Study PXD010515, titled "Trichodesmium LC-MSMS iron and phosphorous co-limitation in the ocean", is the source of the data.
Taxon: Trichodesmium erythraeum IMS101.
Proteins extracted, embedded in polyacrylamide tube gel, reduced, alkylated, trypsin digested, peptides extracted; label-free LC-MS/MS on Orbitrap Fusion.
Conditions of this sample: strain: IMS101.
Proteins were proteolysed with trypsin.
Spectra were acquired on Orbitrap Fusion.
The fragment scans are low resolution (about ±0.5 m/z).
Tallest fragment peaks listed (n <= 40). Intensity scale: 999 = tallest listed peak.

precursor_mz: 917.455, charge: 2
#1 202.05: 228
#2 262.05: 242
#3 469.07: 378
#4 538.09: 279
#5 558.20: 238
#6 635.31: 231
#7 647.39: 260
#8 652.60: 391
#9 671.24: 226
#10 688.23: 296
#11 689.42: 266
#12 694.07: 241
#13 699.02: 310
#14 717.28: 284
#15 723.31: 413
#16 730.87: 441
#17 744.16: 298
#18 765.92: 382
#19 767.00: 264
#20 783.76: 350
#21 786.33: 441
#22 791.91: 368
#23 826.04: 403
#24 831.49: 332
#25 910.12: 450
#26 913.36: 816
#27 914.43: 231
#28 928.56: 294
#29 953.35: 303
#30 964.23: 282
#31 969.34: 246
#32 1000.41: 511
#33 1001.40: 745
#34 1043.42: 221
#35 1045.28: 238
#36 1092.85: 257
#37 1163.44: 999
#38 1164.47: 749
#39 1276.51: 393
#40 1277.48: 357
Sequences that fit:
1) ELDEALYSPVWEQVR: 0.90
Molecular formula: C83H124N20O27
Calculated mass: 1832.8945 Da
Bond coverage: 5 of 14
Order not fixed by the main ion series: E1-A5, P9-V10, W11-R15
Fragment assignments: y5 = 717.28, y7 = 913.36, y8 = 1000.41, y9 = 1163.44, y10 = 1276.51, b5 = 558.20, b6 = 671.24, b4-H2O = 469.07, y7+i = 914.43, y9+i = 1164.47, y10+i = 1277.48